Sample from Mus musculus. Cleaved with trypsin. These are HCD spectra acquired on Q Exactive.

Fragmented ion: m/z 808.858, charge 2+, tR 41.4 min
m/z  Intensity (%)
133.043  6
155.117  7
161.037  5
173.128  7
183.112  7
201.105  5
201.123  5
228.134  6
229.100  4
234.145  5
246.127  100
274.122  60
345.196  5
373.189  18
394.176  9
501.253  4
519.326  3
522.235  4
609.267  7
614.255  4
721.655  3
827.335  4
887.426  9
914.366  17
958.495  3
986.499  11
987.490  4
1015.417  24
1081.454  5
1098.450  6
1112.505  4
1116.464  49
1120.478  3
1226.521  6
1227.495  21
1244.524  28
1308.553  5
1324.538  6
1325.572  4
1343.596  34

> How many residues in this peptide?
Residues: 13.

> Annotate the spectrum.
{"246.127": "a2", "274.122": "b2", "1116.464": "y9", "1343.596": "y11", "1244.524": "y10", "1015.417": "y8", "1227.495": "y10-NH3", "373.189": "b3", "914.366": "y7", "394.176": "y3", "609.267": "y5", "228.134": "internal VQ", "1226.521": "y10-H2O", "133.043": "a1", "1098.450": "y9-H2O", "234.145": "y2", "345.196": "a3", "501.253": "b4", "1325.572": "y11-H2O", "827.335": "y6", "522.235": "y4", "614.255": "y10-NH3²⁺"}

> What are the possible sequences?
- C[Carbamidomethyl]IVQTTSW[Dioxidation]SQC[Carbamidomethyl]SK - 90%

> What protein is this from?
CCN family member 1 (Ccn1, P18406), residues 227 to 239.